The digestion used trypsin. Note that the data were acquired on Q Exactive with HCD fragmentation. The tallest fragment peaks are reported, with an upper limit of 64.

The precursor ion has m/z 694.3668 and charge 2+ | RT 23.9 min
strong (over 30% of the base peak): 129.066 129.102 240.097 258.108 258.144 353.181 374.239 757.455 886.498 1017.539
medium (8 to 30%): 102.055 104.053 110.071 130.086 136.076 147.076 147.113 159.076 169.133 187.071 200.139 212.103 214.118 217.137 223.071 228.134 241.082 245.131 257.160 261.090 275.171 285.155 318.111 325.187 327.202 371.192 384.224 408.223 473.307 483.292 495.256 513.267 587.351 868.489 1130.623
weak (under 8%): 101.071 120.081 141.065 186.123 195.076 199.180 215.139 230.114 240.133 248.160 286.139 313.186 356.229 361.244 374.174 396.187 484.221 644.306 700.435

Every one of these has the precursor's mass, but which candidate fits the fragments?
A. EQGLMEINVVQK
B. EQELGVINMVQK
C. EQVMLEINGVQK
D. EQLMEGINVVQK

D (EQLMEGINVVQK).

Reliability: secure
Explained peaks: 101.071: immonium Q; 102.055: a1; 104.053: immonium M; 129.102: y1-H2O; 130.086: y1-NH3; 147.113: y1; 159.076: internal EG-CO; 186.123: internal NV-CO; 187.071: internal EG; 200.139: internal IN-CO; 214.118: internal NV; 217.137: internal LM-CO; 228.134: internal IN; 230.114: a2; 240.097: b2-H2O; 241.082: b2-NH3; 245.131: internal LM; 257.160: y2-H2O; 258.108: b2; 258.144: y2-NH3; 261.090: internal ME; 275.171: y2; 285.155: internal GIN; 313.186: internal NVV; 318.111: internal MEG; 327.202: internal INV; 353.181: b3-H2O; 356.229: y3-H2O; 371.192: b3; 374.174: internal LME; 374.239: y3; 384.224: internal GINV; 473.307: y4; 484.221: b4-H2O; 587.351: y5; 700.435: y6; 757.455: y7; 868.489: y8-H2O; 886.498: y8; 1017.539: y9; 1130.623: y10